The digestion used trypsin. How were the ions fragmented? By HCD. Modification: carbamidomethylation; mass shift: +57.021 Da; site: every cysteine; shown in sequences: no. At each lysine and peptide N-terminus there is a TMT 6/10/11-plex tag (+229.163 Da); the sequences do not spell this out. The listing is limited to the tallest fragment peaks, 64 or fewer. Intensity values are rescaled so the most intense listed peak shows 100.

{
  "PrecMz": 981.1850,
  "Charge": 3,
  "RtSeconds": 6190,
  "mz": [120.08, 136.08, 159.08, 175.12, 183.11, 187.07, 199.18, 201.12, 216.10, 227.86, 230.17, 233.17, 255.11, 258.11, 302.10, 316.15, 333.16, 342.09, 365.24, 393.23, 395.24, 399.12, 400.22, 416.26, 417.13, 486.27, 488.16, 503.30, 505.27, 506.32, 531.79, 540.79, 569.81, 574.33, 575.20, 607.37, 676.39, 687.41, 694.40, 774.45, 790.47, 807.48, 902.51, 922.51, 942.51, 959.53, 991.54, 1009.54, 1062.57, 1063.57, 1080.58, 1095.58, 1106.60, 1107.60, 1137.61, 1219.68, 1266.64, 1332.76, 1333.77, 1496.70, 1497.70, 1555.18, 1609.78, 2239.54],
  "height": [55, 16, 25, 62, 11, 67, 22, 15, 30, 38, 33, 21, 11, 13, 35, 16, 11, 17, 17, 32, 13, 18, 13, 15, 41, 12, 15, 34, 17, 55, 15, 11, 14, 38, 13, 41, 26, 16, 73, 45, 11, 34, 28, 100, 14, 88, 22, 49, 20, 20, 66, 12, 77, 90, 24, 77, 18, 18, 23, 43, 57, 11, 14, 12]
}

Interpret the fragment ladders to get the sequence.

For the precursor at m/z 981.1850 in charge state 3+, the neutral mass is 2940.533 Da.

y ions read from the C-terminal end; the starting point is water plus a proton (19.018):
y1 175.12: +156.10 = R
y3 416.26: +241.14 = tentatively L/I + Q, order unknown
y4 503.30: +87.04 = S
y5 574.33: +71.03 = A
y6 687.41: +113.08 = L/I
y7 774.45: +87.04 = S
y8 902.51: +128.06 = Q
y9 959.53: +57.02 = G
y10 1106.60: +147.07 = F
y11 1219.68: +113.08 = L/I
y12 1332.76: +113.08 = L/I
What is left from the last y ion to MH+: 1608.78 = a gap that this step does not resolve

Series: b; read from: N-terminus; start: a proton (1.007):
b1 393.23: +392.22 = Y with the terminal +229.16
b2 506.32: +113.09 = L/I
b3 607.37: +101.05 = T
b4 694.40: +87.03 = S
b5 807.48: +113.08 = L/I
b6 922.51: +115.03 = D
b7 1009.54: +87.03 = S
b8 1080.58: +71.04 = A
b9 1137.61: +57.03 = G
b10 1266.64: +129.03 = E
b12 1496.70: +230.06 = maybe D + D
b13 1609.78: +113.08 = L/I

Reading, N- to C-terminus: YLTSLDSAGE[230.06]LLLFGQSLAS[241.14]R (unresolved stretches are given as masses). Each L may be isoleucine.

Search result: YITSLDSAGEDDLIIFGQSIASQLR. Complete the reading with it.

- DD: calculated 230.054, observed 230.06
- QL: calculated 241.143, observed 241.14
Total: 2940.528 Da calculated, 2940.533 Da from the precursor.

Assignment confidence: 99%
Annotation: 120.08: immonium F, 136.08: immonium Y, 159.08: int SA, 175.12: y1, 183.11: int SL-18, 187.07: int GE, 201.12: int SL, 216.10: int QS, 230.17: tag ion, 258.11: int AGE, 302.10: int GED, 316.15: int SLD, 333.16: int FGQ, 365.24: a1, 393.23: b1, 400.22: int QSIA, 416.26: y3, 417.13: int GEDD, 486.27: y4-17, 503.30: y4, 506.32: b2, 574.33: y5, 607.37: b3, 676.39: b4-18, 687.41: y6, 694.40: b4, 774.45: y7, 807.48: b5, 902.51: y8, 922.51: b6, 942.51: y9-17, 959.53: y9, 991.54: b7-18, 1009.54: b7, 1062.57: b8-18, 1063.57: b8-18 iso1, 1080.58: b8, 1106.60: y10, 1107.60: y10 iso1, 1137.61: b9, 1219.68: y11, 1266.64: b10, 1332.76: y12, 1333.77: y12 iso1, 1496.70: b12, 1497.70: b12 iso1, 1609.78: b13